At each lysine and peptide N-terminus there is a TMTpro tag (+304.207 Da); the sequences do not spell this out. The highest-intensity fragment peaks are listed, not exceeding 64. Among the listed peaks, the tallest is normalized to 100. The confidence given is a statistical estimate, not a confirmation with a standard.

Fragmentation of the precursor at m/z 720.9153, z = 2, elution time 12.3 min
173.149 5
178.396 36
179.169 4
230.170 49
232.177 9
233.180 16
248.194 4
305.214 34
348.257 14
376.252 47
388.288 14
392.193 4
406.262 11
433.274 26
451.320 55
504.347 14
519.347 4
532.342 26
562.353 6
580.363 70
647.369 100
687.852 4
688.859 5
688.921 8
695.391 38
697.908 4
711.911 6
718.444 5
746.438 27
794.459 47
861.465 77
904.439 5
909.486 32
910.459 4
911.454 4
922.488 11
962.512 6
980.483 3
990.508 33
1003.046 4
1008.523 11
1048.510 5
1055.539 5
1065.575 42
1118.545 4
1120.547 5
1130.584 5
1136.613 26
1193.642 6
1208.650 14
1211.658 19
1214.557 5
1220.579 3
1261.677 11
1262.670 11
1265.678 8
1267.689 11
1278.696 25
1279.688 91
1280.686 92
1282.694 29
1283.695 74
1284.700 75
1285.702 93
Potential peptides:
  AGVDVDEK - 0.99
Mass error: +3.0 ppm; Explained intensity: 46%; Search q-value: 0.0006; Protein: Mitochondrial import inner membrane translocase subunit TIM50 (TIM50, Q02776); Protein positions: 64-71; Taxon: Saccharomyces cerevisiae; Stretches of unproven order: none
Marked peaks:
mz,ion
305.214,tag ion
348.257,a1
376.252,b1
433.274,b2
451.320,y1
504.347,a3
532.342,b3
562.353,y2-H2O
580.363,y2
647.369,b4
695.391,y3
711.911,p-H2O 2+
718.444,a5
746.438,b5
794.459,y4
861.465,b6
909.486,y5
962.512,a7
990.508,b7
1065.575,y7

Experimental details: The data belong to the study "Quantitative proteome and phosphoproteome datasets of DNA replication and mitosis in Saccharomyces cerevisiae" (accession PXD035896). This one is from Saccharomyces cerevisiae. The peptides come from proteins digested with trypsin. Fragmented using HCD.